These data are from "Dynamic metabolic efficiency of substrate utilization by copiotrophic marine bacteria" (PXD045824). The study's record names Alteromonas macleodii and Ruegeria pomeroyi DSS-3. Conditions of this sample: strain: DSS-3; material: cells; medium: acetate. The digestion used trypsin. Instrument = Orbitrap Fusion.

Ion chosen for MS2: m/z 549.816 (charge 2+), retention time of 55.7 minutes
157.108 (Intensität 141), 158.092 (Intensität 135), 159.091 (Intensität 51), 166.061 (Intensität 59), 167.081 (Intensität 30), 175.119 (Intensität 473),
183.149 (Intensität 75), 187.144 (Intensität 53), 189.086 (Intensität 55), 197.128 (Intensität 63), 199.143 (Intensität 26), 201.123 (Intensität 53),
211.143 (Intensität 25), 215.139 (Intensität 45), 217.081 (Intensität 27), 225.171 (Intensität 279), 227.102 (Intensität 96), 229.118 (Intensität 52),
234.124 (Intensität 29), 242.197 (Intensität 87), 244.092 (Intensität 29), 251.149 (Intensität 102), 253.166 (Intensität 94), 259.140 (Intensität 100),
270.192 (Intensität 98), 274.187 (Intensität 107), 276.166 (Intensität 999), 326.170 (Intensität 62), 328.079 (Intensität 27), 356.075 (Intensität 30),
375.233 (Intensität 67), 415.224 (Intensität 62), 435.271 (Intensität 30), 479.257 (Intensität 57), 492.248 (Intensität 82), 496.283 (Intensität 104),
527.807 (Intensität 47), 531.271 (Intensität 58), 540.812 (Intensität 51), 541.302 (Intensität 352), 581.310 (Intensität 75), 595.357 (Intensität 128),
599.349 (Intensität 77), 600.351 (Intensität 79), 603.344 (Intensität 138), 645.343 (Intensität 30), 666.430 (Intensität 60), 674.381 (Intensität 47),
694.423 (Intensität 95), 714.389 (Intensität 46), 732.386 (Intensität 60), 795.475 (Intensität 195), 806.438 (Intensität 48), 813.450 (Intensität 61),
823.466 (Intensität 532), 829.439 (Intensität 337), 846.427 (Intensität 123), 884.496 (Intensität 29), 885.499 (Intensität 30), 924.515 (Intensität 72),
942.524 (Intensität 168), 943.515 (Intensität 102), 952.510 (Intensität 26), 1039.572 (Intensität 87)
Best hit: RLPEVVETR - 0.99
PTMs: none
Molecular formula: C47H83N15O15
Calculated monoisotopic mass: 1097.6193 Da
Backbone bonds with an ion: 8 of 8
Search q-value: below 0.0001
Source protein: D-isomer specific 2-hydroxyacid dehydrogenase family protein (SPO0632, Q5LVR8)
Position in protein: 13-21
Species: Ruegeria pomeroyi
Precursor neutral mass: 1097.617 Da
Fragment matches: y2 276.17 | b7 823.47 | y1 175.12 | precursor-17(2+) 541.30 | y7 829.44 | a7 795.48 | y8 942.52 | y1-18 157.11 | y5 603.34 | y1-17 158.09 | b5 595.36 | b4 496.28 | y2-17 259.14 | b2 270.19 | internal PE 227.10 | b6 694.42 | b2-17 253.17 | a2 242.20 | internal LP-28 183.15 | b8 924.52 | internal PEV 326.17 | y7(2+) 415.22 | y6 732.39 | a6 666.43 | b4-17 479.26 | internal EV-28 201.12 | internal EV 229.12 | precursor-18(2+) 540.81 | b7-17 806.44 | internal VV 199.14 | internal LP 211.14